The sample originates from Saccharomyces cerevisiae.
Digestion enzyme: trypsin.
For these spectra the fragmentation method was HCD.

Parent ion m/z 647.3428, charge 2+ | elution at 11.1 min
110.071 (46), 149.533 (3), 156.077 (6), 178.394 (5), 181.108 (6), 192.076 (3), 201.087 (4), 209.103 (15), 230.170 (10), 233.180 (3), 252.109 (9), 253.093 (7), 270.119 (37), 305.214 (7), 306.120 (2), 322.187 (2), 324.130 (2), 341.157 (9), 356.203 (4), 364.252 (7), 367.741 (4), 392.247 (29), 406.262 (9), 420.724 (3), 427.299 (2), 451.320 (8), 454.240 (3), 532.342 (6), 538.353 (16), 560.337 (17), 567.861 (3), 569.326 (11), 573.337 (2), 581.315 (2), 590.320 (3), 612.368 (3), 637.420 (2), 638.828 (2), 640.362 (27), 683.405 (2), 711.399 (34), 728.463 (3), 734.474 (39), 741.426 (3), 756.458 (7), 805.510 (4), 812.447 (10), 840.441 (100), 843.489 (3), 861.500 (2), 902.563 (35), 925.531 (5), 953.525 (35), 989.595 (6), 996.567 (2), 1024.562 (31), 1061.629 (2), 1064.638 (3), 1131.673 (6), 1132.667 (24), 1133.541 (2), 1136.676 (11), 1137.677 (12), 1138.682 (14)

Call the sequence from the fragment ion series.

For precursor m/z 647.3428 and charge 2+: neutral mass 1292.671 Da.

y ions: C-terminus first, starting mass water plus a proton (19.018):
y2 270.119: +251.101 = a gap that fits H + N (order open)
y3 341.157: +71.038 = A
y4 454.240: +113.083 = L/I
From the end of the y ladder to the whole peptide (MH+): 839.44 = residues left unassigned

b ions, from the N-terminus, starting at a proton (1.007):
b1 406.262: +405.255 = T with the terminal +304.21
b2 569.326: +163.064 = Y
b3 640.362: +71.036 = A
b4 711.399: +71.037 = A
b5 840.441: +129.042 = E
b6 953.525: +113.084 = L/I
b7 1024.562: +71.037 = A
Gap between the last b ion and the whole peptide (MH+, less water): 251.11 = a gap that fits H + N (order open)

Sequence with mass gaps: (+304.21)-TYAAELA<251.101>. L stands for leucine or isoleucine, which have the same mass.

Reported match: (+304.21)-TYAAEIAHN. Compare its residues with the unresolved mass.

HN weighs 251.102, for the gap of 251.101.
The whole peptide comes to 1292.669 Da, against 1292.671 measured.

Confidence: 0.99
What each peak is: 270.119 is y2 | 341.157 is y3 | 454.240 is y4 | 406.262 is b1 | 569.326 is b2 | 640.362 is b3 | 711.399 is b4 | 840.441 is b5 | 953.525 is b6 | 1024.562 is b7 | 581.315 is b8 2+ | 252.109 is y2-H2O | 253.093 is y2-NH3 | 324.130 is y3-NH3 | 612.368 is a3 | 683.405 is a4 | 812.447 is a5 | 925.531 is a6 | 996.567 is a7 | 638.828 is p-NH3 2+ | 181.108 is int. AH-CO | 201.087 is int. AE | 209.103 is int. AH | 322.187 is int. IAH | 110.071 is imm(H) | 305.214 is whole tag